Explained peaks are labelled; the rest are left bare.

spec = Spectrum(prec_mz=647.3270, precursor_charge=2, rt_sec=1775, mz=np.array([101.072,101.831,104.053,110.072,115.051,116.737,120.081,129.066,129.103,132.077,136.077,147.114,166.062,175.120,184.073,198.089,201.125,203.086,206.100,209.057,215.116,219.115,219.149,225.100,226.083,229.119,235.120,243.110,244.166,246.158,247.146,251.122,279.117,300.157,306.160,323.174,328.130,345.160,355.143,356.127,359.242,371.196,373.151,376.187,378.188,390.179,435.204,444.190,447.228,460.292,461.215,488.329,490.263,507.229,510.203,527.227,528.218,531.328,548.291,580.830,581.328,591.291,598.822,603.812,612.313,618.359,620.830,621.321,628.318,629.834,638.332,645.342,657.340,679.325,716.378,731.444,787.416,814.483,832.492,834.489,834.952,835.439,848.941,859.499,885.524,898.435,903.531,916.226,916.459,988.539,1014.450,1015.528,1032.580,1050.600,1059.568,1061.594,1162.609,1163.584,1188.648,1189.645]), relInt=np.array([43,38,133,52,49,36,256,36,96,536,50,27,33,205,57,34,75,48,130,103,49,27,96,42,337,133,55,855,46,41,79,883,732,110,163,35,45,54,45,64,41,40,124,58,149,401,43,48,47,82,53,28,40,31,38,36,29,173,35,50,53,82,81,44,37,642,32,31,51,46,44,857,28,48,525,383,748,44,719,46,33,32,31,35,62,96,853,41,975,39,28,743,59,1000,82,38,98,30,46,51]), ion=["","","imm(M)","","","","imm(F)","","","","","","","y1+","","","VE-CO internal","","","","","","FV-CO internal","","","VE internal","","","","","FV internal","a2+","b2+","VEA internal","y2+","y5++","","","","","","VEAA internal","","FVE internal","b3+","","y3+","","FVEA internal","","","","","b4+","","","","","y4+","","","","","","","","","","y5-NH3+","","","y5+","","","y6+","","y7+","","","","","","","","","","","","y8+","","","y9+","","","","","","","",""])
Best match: MFVEAAPIEMR
Conf.: near certain
PTMs: none
Calculated monoisotopic mass: 1292.6257 Da
Explained intensity: 44%
Bond coverage: 9 of 10
Source protein: succinate dehydrogenase (fdrA, Q726C9)
Residues: 88-98
Order taken from the database: M1-F2
Probably mixed in: NQFATLSATLAR, 2+, precursor 646.86. Ions: b2+ 243.110, y2+ 246.158, y3+ 359.242, b3+ 390.179, y4+ 460.292, b4+ 461.215, y5+ 531.328, y6+ 618.359, y7+ 731.444, y8+ 832.492, y9+ 903.531, y10+ 1050.600

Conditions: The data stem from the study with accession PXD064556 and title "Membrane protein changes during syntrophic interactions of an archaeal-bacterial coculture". The study covers Nitratidesulfovibrio vulgaris str. Hildenborough and Methanococcus maripaludis S2. The sample: material: whole cells; medium: CCMA medium, anaerobic, 37 °C; time: stationary phase. Digestion: trypsin. The peptide ions were fragmented by HCD; the mass spectrometer was Orbitrap Exploris 480.